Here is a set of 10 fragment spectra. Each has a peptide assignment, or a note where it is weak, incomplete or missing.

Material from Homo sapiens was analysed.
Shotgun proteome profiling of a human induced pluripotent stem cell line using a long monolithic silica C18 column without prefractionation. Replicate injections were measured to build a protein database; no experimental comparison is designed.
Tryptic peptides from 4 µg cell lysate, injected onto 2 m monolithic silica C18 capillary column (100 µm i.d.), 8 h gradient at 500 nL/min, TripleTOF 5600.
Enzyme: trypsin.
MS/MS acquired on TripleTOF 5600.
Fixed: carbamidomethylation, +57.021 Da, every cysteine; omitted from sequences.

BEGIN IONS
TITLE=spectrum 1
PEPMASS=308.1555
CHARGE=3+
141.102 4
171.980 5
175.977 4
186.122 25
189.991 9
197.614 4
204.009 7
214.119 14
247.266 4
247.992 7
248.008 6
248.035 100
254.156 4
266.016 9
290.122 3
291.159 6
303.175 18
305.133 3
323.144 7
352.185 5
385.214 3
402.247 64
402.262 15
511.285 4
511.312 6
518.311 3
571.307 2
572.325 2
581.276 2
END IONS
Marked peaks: none made
ID: none found

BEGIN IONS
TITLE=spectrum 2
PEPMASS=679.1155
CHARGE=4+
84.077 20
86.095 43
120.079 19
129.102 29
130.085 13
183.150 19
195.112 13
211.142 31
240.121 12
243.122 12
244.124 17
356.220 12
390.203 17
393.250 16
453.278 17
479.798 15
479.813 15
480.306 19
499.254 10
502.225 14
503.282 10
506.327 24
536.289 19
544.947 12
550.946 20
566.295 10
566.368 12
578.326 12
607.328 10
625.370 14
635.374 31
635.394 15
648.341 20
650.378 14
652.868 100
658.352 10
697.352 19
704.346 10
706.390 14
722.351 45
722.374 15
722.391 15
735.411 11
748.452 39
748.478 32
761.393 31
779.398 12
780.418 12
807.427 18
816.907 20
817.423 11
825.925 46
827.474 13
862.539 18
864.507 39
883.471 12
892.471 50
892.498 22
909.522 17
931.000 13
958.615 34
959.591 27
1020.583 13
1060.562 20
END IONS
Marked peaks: none made
ID: no peptide assigned

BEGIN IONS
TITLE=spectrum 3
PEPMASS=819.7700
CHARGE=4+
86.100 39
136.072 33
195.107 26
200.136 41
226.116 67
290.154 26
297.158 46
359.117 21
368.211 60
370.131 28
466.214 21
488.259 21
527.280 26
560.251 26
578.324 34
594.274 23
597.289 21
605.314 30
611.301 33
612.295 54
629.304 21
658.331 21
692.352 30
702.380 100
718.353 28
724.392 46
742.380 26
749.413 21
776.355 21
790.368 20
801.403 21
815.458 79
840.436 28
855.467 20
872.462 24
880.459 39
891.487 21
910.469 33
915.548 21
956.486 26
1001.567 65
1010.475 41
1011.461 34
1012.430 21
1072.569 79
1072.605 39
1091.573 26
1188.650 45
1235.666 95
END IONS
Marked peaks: none made
ID: unknown

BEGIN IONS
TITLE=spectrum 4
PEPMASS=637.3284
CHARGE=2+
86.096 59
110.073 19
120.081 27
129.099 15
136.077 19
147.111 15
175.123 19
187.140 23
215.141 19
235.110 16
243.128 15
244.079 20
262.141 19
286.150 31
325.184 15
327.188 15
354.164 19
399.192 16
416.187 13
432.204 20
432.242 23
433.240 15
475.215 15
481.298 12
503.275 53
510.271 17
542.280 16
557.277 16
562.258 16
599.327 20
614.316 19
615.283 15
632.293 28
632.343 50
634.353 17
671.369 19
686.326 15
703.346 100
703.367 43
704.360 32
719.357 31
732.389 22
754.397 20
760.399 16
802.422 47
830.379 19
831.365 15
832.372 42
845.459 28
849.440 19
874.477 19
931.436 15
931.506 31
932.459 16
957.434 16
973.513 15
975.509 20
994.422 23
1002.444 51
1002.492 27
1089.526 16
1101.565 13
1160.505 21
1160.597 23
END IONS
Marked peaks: 845.459 is y7, 1089.526 is y9, 542.280 is b5, 686.326 is b7, 286.150 is y2-NH3, 86.096 is imm. L/I
ID: LADELSGWVQR, about even

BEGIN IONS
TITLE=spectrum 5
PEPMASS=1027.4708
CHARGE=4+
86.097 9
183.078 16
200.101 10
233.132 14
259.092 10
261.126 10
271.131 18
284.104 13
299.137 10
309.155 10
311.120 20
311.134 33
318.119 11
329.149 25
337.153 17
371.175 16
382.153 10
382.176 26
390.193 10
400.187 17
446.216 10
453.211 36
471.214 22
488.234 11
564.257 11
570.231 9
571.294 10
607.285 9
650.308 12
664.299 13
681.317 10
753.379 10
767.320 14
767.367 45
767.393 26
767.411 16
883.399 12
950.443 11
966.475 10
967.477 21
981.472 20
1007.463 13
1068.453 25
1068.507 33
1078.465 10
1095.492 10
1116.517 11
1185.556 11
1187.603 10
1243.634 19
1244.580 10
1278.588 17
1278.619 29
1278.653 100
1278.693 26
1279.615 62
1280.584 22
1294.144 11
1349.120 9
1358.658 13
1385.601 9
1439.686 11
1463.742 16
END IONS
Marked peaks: none made
ID: no peptide assigned

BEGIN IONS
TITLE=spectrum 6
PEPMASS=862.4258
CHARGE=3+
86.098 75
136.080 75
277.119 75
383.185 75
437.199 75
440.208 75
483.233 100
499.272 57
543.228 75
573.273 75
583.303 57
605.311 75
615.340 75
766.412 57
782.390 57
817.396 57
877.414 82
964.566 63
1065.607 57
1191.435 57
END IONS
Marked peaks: none made
ID: no peptide assigned

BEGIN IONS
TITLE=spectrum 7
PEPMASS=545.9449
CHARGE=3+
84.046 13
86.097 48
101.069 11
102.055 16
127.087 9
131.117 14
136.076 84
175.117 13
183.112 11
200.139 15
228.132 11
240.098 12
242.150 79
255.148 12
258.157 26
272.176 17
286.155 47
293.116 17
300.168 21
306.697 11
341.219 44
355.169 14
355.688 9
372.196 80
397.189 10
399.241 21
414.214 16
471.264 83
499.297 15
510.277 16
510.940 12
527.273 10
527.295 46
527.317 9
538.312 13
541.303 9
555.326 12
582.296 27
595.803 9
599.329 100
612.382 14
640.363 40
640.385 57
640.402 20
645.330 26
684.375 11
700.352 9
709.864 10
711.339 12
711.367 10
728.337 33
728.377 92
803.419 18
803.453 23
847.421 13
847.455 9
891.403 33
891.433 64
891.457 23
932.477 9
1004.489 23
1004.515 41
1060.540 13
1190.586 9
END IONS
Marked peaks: none made
ID: no peptide assigned

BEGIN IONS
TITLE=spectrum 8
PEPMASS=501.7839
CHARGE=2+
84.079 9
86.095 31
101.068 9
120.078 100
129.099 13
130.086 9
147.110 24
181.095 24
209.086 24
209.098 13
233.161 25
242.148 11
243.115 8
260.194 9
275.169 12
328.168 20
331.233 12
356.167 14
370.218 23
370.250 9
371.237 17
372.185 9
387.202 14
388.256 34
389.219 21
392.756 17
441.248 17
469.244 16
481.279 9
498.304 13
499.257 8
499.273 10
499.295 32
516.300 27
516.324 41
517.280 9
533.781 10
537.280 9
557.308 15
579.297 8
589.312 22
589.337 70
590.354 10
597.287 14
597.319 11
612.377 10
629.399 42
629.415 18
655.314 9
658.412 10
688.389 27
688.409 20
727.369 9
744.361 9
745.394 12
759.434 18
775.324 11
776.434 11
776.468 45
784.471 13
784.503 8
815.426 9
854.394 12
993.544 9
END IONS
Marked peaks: 147.110 is y1, 260.194 is y2, 388.256 is y3, 516.324 is y4, 629.399 is y5, 776.468 is y6, 130.086 is y1-NH3, 498.304 is y4-H2O, 499.295 is y4-NH3, 612.377 is y5-NH3, 759.434 is y6-NH3, 356.167 is b3-H2O, 469.244 is b4-H2O, 389.219 is int(FLQ), 517.280 is int(FLQQ), 86.095 is imm. L/I, 120.078 is imm. F
ID: EPFLQQLK, almost certain

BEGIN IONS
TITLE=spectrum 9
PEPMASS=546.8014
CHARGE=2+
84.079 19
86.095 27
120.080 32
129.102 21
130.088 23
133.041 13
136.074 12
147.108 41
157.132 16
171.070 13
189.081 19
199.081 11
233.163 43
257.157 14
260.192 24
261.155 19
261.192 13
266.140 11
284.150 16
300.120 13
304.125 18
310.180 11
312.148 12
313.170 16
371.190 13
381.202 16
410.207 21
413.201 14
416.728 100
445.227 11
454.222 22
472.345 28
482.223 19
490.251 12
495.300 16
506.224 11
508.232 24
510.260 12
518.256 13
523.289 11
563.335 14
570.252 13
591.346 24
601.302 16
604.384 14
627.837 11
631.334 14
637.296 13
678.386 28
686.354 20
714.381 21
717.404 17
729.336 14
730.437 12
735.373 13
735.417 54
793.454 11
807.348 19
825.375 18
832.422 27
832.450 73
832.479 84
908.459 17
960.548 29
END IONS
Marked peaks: 310.180 is y2, 591.346 is y5, 678.386 is y6, 735.417 is y7, 832.450 is y8, 416.728 is y8++, 261.155 is b2, 129.102 is y1-H2O, 130.088 is y1-NH3, 717.404 is y7-H2O, 233.163 is a2, 84.079 is imm. K-NH3, 86.095 is imm. L/I, 120.080 is imm. F, 136.074 is imm. Y
ID: LFPGSPAIYK, about even

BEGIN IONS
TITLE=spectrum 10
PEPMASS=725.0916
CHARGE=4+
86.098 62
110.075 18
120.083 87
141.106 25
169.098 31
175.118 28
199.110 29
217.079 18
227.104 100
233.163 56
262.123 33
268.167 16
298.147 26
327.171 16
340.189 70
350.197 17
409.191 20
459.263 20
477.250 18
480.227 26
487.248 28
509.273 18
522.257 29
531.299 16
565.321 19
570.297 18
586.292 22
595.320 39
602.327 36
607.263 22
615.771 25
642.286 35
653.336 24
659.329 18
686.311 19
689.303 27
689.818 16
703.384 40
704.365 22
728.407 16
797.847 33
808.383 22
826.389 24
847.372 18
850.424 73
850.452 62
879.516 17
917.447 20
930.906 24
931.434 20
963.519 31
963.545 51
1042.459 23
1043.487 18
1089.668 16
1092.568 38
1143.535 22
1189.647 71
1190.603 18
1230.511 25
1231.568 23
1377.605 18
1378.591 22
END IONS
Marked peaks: none made
ID: no confident match